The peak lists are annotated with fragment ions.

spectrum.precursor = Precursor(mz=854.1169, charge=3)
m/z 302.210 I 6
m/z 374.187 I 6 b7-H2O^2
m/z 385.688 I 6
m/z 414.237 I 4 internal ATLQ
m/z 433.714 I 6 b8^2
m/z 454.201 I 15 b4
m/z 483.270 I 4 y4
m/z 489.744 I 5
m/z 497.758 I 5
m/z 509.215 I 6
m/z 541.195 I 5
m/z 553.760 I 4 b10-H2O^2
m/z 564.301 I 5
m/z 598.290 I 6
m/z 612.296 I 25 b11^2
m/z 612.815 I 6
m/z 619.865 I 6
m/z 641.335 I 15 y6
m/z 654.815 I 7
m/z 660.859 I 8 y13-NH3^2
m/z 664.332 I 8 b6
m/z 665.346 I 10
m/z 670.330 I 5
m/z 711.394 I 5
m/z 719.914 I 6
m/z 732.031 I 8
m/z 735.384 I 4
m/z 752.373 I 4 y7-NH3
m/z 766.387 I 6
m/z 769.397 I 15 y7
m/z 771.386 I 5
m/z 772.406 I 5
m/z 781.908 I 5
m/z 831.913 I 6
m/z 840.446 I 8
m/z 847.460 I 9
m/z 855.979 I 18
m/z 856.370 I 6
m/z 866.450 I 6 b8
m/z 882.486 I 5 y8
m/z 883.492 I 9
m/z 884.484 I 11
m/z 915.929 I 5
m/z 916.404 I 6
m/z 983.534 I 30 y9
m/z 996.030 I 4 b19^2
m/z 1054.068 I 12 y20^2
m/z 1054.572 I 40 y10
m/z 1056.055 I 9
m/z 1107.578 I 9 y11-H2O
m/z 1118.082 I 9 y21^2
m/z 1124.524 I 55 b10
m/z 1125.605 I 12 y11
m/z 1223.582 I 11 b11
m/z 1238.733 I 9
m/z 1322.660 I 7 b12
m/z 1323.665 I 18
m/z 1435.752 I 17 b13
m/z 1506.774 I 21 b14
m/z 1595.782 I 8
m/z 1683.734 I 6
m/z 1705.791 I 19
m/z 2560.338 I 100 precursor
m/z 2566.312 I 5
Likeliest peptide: SHTQPITTEEVVIAATLQASAHQK
Estimated probability: 99%
PTMs: none | Molecular formula: C110H182N32O38 | Precursor error: -0.2 ppm | Intensity explained: 62% | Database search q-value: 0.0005 | Observed mass: 2559.329 Da

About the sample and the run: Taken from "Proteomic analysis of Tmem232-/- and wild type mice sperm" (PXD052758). Species: Mus musculus. Sample details: material: sperm from caudal epididymis; time: 8 weeks old; multiplexed genotypes: Tmem232 knockout and wild type. For digestion, trypsin was used. Run on timsTOF Pro. Charge deconvolution was applied to those fragments whose charge was readable.